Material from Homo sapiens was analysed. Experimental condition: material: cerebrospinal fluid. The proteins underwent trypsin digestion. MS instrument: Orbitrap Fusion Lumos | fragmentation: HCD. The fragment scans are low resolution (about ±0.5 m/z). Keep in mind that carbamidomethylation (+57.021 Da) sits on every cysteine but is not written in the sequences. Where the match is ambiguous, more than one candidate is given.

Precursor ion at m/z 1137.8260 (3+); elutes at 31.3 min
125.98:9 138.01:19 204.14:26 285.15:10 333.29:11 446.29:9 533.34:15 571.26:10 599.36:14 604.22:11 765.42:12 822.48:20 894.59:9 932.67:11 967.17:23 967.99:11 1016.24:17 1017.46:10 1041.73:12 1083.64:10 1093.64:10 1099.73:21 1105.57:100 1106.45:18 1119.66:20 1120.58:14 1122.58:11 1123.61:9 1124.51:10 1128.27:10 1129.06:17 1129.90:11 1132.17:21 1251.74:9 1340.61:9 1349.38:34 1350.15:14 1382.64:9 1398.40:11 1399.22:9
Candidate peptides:
* SSQGGSLPSEEKGHPQEES[Phospho]EESNVSMASLGEK [toss-up]
* SSQGGSLPS[Phospho]EEKGHPQEESEESNVSMASLGEK [long shot]
* SSQGGS[Phospho]LPSEEKGHPQEESEESNVSMASLGEK [long shot]
* S[Phospho]SQGGSLPSEEKGHPQEESEESNVSMASLGEK [long shot]
The site of the modification is ambiguous.
Measured neutral mass: 3410.456 Da
Ion assignments (first sequence):
125.98 9 none
138.01 19 none
204.14 26 none
285.15 10 b3-H2O
333.29 11 y3
446.29 9 y4
533.34 15 y5
571.26 10 none
599.36 14 b7-H2O
604.22 11 y6
765.42 12 none
822.48 20 y8
894.59 9 none
932.67 11 y25(3+) or b18(2+)
967.17 23 none
967.99 11 none
1016.24 17 y18(2+) or b19(2+)
1017.46 10 none
1041.73 12 none
1083.64 10 none
1093.64 10 none
1099.73 21 none
1105.57 100 parent-H3PO4(3+)
1106.45 18 none
1119.66 20 none
1120.58 14 none
1122.58 11 y11
1123.61 9 y11 13C
1124.51 10 none
1128.27 10 y21-H3PO4(2+)
1129.06 17 none
1129.90 11 none
1132.17 21 parent-H2O(3+)
1251.74 9 y12
1340.61 9 y24-H2O(2+)
1349.38 34 y25-H3PO4(2+) or y24(2+)
1350.15 14 none
1382.64 9 none
1398.40 11 y25(2+)
1399.22 9 none